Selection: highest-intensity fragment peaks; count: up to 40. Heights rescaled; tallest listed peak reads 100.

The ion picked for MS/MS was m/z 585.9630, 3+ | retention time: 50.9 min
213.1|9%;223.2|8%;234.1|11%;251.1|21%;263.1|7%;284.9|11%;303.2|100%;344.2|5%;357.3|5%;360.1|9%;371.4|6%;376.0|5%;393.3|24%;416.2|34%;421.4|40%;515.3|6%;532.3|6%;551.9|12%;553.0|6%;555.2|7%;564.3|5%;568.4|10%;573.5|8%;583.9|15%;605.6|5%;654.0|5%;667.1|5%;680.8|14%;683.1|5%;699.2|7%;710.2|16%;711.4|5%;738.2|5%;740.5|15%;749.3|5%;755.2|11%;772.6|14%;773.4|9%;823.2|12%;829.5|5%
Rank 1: VLM[Oxidation]DDPM[Oxidation]VLHGDIIR (prob. 0.90)
PTMs: oxidation on M3 and oxidation on M7
Molecular formula: C75H126N20O24S2
Calculated mass: 1754.8695 Da
Matched intensity: 18%
Bonds covered: 6 of 14
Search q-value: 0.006
Observed mass: 1754.867 Da
Stretches of unproven order: V1-L2, M7-V8, H10-R15
Identified fragments:
213.1|9% (b2);223.2|8% (unassigned);234.1|11% (unassigned);251.1|21% (unassigned);263.1|7% (unassigned);284.9|11% (unassigned);303.2|100% (unassigned);344.2|5% (unassigned);357.3|5% (y9³⁺);360.1|9% (b3);371.4|6% (unassigned);376.0|5% (unassigned);393.3|24% (unassigned);416.2|34% (unassigned);421.4|40% (unassigned);515.3|6% (unassigned);532.3|6% (unassigned);551.9|12% (unassigned);553.0|6% (unassigned);555.2|7% (y5-H2O);564.3|5% (unassigned);568.4|10% (unassigned);573.5|8% (unassigned);583.9|15% (y10²⁺);605.6|5% (unassigned);654.0|5% (unassigned);667.1|5% (unassigned);680.8|14% (unassigned);683.1|5% (unassigned);699.2|7% (unassigned);710.2|16% (y6);711.4|5% (y6 M+1);738.2|5% (unassigned);740.5|15% (unassigned);749.3|5% (unassigned);755.2|11% (unassigned);772.6|14% (y13²⁺);773.4|9% (unassigned);823.2|12% (y7);829.5|5% (unassigned)

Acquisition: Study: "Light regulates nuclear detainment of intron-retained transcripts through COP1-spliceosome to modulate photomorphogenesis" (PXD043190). Sample organism: Arabidopsis thaliana. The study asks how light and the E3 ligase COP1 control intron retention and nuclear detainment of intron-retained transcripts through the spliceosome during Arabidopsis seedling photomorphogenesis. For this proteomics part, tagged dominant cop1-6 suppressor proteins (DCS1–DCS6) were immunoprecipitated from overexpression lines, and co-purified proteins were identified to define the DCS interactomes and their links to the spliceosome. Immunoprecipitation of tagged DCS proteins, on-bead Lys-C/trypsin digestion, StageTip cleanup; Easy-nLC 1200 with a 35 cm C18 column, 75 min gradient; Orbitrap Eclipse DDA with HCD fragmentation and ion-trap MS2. Sample details: genotype: DCS6 overexpression (YFP tag); treatment: immunoprecipitation bait DCS6 (YFP tag). Enzyme used for proteolysis: trypsin. MS2 fragmentation method: HCD. Fragment tolerance: 0.5 m/z.